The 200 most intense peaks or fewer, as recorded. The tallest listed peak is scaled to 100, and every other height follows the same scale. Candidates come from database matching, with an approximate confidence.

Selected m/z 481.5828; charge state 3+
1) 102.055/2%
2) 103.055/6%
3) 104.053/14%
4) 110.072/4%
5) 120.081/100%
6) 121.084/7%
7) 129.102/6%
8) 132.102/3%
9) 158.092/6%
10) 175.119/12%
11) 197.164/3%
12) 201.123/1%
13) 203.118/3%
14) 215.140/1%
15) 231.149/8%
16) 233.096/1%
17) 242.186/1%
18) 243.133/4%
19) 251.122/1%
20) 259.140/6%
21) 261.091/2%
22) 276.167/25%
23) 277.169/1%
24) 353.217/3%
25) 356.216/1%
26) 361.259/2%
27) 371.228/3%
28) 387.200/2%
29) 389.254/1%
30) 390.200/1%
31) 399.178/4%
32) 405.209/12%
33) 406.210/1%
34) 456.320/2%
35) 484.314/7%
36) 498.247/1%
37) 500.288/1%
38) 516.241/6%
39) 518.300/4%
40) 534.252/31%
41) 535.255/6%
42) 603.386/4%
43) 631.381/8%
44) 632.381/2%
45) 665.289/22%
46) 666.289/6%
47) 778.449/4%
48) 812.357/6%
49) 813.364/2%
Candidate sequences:
1. KLEIFFMEETR	almost certain
Modifications: none; Formula: C66H103N15O19S; Mass error: -0.7 ppm; Intensity explained: 86%; Bond coverage: 9 of 10; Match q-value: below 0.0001; Measured neutral mass: 1441.727 Da
Labelled peaks:
| m/z | ion |
|---|---|
| 120.081 | immonium F |
| 534.252 | y4 |
| 276.167 | y2 |
| 665.289 | y5 |
| 104.053 | immonium M |
| 175.119 | y1 |
| 405.209 | y3 |
| 631.381 | b5 |
| 121.084 | immonium F isotope |
| 484.314 | b4 |
| 535.255 | y4 isotope |
| 812.357 | y6 |
| 516.241 | y4-H2O |
| 158.092 | y1-NH3 |
| 666.289 | y5 isotope |
| 259.140 | y2-NH3 |
| 603.386 | a5 |
| 243.133 | int. LE |
| 778.449 | b6 |
| 353.217 | b3-H2O |
| 371.228 | b3 |
| 102.055 | immonium E |
| 456.320 | a4 |
| 632.381 | b5 isotope |
| 387.200 | y3-H2O |
| 261.091 | int. ME |
| 813.364 | y6 isotope |
| 277.169 | y2 isotope |
| 390.200 | int. EIF |
| 215.140 | int. LE-CO |
| 233.096 | int. ME-CO |
| 356.216 | int. LEI |
| 242.186 | b2 |
| 406.210 | y3 isotope |

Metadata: The sample material stems from Arabidopsis thaliana. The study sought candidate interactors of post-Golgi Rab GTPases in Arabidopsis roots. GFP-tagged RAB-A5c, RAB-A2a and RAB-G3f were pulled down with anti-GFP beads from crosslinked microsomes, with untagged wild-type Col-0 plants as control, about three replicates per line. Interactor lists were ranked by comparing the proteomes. Conditions of this sample: strain: Col-0; material: roots; treatment: naphthyl acetic acid; dose: 5 µM; time: 3 days after treatment (17 days growth); medium: 0.3x Murashige and Skoog, 1% sucrose, liquid; extract: anti-GFP co-immunoprecipitation of crosslinked microsomes. Peptides were generated by digestion with trypsin. The instrument in this experiment was Q Exactive.